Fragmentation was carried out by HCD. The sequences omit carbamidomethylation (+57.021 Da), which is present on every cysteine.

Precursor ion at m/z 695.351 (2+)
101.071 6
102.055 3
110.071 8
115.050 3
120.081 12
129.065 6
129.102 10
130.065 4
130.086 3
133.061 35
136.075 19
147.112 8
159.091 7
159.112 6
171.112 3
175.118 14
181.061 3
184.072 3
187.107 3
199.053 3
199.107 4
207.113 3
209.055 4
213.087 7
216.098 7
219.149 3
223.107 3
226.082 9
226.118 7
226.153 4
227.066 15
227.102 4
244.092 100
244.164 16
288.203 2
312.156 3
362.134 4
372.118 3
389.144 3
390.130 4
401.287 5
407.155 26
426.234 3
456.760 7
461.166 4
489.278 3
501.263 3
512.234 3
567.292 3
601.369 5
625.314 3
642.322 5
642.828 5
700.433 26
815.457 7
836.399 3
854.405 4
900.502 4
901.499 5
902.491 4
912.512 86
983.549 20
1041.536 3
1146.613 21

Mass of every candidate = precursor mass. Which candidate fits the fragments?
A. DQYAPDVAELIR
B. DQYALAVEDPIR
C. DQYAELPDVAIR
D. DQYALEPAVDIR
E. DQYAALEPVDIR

DQYAPDVAELIR, option A.

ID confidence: almost certain
Peak annotations:
175.118 y1
288.203 y2
401.287 y3
601.369 y5
700.433 y6
815.457 y7
912.512 y8
456.760 y8++
983.549 y9
1146.613 y10
244.092 b2
407.155 b3
226.082 b2-H2O
227.066 b2-NH3
389.144 b3-H2O
390.130 b3-NH3
461.166 b4-NH3
216.098 a2
171.112 int VA
213.087 int PD
312.156 int PDV
512.234 int PDVAE
625.314 int PDVAEL
101.071 Imm-Q
102.055 Imm-E
136.075 Imm-Y